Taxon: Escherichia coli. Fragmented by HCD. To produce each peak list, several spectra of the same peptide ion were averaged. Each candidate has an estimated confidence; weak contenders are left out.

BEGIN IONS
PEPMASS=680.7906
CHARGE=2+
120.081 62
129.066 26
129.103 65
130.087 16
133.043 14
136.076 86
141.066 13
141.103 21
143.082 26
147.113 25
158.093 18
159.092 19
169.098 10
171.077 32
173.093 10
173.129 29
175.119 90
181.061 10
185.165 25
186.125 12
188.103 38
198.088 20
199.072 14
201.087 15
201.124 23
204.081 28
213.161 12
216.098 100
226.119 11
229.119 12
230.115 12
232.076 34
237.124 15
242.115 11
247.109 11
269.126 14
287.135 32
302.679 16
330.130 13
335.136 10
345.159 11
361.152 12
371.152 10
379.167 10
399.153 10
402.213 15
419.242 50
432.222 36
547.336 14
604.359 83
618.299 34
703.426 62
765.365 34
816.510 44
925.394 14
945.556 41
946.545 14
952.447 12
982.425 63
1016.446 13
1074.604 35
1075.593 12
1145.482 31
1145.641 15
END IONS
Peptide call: NTYGC(cam)FWGAER (very strong, 99%)
Molecular formula: C60H81N17O18S | Taxon: Escherichia coli
Ions assigned:
175.119  y1
432.222  y4
618.299  y5
765.365  y6
925.394  y7
982.425  y8
1145.482  y9
216.098  b2
379.167  b3
158.093  y1-NH3
287.135  y2-NH3
198.088  b2-H2O
199.072  b2-NH3
361.152  b3-H2O
188.103  a2
129.066  internal GA
173.093  internal AE-CO
201.087  internal AE
120.081  F immonium
133.043  C(cam) immonium
136.076  Y immonium
159.092  W immonium